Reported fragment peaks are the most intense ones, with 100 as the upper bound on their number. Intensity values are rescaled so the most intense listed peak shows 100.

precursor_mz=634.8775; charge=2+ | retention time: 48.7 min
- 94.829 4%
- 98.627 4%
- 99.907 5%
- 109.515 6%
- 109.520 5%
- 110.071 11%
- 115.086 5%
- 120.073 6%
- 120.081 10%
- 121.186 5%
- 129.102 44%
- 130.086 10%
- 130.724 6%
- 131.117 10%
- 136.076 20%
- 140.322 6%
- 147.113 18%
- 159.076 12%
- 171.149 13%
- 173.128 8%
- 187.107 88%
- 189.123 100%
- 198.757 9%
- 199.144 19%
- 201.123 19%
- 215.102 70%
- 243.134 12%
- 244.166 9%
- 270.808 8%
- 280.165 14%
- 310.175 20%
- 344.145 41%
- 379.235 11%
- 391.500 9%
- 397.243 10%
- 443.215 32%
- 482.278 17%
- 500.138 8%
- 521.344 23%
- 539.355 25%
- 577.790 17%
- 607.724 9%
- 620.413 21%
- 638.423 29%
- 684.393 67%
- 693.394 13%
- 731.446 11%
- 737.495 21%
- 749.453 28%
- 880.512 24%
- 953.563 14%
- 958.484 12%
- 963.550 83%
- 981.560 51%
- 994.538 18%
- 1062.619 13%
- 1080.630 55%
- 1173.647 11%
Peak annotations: VV-CO internal at 171.15, VT-CO internal at 173.13, a2 at 187.11, y2 at 189.12, VV internal at 199.14, VT internal at 201.12, b2 at 215.10, b3 at 344.15, PVTV internal at 397.24, b4 at 443.22, b9-H2O++ at 482.28, b6 at 684.39, b8 at 880.51, a9 at 953.56, b9-H2O at 963.55, b9 at 981.56, b10-H2O at 1062.62, b10 at 1080.63
Interpretation: DVEVKLPVTVVA
Assignment confidence: 0.99
Modifications: none | Formula: C58H101N13O18 | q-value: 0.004 | Protein: Large ribosomal subunit protein bL9 (rplI, A0A2D3LKJ2) | Observed mass: 1267.740 Da | Order taken from the database: D1-V2, K5-L6, P7-V8, V11-A12

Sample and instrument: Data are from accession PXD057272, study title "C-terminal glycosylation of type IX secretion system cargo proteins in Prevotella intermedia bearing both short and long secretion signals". Sample source (organism): Prevotella intermedia ATCC 25611 = DSM 20706. Sample conditions: strain: ATCC 25611; medium: brain-heart infusion and tryptic soy broth with hemin, vitamin K and cysteine; time: 24 h growth. The digest was prepared with trypsin. MS/MS acquired on Orbitrap Fusion Lumos.